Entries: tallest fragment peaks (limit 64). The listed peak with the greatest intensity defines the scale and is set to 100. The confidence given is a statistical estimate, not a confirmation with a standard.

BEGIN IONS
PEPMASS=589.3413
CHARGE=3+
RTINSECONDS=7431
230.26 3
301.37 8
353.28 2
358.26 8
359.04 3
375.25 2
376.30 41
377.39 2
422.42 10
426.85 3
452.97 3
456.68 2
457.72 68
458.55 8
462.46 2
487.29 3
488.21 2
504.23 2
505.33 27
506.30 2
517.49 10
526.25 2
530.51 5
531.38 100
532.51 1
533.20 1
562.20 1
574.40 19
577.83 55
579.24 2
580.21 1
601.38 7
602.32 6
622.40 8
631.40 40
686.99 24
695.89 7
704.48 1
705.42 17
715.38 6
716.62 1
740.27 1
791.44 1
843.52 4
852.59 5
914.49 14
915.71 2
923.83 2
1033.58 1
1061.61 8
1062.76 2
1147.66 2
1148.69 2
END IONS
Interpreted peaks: 376.30 [y1], 505.33 [y2], 705.42 [y4], 353.28 [y4^2], 852.59 [y5], 426.85 [y5^2], 462.46 [y6^2], 715.38 [b5], 843.52 [b6], 422.42 [b6^2], 914.49 [b7], 457.72 [b7^2], 1061.61 [b8], 631.40 [b10^2], 695.89 [b11^2], 487.29 [y2-18], 517.49 [y7-18^2], 622.40 [b10-18^2], 686.99 [b11-18^2], 531.38 [b8^2 or b3], 377.39 [y1 13C], 506.30 [y2 13C], 1062.76 [b8 13C]
Top hit: (+229.16)-TAEAIQAFISEK(+229.16)
Assignment confidence: secure
Alternative assignments: none
Chemical formula: C74[13C]8H134N16[15N]2O24
Calculated mass: 1765.0027 Da
Precursor mass error: -0.4 ppm
Intensity explained: 72%
Bond coverage: 6 of 11
Species: Paratrimastix pyriformis
Neutral mass: 1765.002 Da
Residues whose order the peaks leave open: T1-I5, I9-S10

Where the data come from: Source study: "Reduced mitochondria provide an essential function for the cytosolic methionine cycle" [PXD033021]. The specimen is from Paratrimastix pyriformis. The sample: material: cells; tmt channels: differential centrifugation subcellular fractions (LOPIT). Proteins were digested with trypsin. The fragmentation method was CID, and the measurements were made on Orbitrap Fusion. MS2 resolution: low (0.5 m/z tolerance).